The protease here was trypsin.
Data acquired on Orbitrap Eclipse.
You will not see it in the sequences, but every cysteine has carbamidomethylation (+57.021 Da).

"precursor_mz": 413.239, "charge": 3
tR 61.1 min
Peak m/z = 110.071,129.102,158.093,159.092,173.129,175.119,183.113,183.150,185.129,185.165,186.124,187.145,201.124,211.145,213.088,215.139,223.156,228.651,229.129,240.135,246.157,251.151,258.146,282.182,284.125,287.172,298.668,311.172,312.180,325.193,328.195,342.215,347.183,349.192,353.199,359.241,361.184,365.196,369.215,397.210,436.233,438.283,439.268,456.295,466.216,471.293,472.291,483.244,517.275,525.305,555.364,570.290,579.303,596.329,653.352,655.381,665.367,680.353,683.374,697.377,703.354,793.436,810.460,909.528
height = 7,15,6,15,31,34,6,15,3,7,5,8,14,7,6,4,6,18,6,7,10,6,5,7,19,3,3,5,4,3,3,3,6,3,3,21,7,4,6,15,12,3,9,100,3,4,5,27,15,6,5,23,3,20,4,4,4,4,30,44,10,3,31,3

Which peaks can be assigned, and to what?
697.377 -> y6; 175.119 -> y1; 810.460 -> y7; 483.244 -> y4; 596.329 -> y5; 110.071 -> imm H; 240.135 -> int(GVT-H2O); 158.093 -> y1-NH3; 258.146 -> int(GVT); 311.172 -> b4-H2O; 680.353 -> y6-NH3; 312.180 -> y2; 793.436 -> y7-NH3; 909.528 -> y8; 349.192 -> y6^2; 298.668 -> y5^2; 466.216 -> y4-NH3; 579.303 -> y5-NH3

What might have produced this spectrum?
AGVTVITLGNHR (0.99)

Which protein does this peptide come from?
ESX-1 secretion system protein EccCa1 (eccCa1, P9WNB3), residues 337 to 348.

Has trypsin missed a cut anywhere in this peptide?
No missed sites.

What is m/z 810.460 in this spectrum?
m/z 810.460 is labelled y7, which refers to the last 7 residues (ITLGNHR), charge 1+.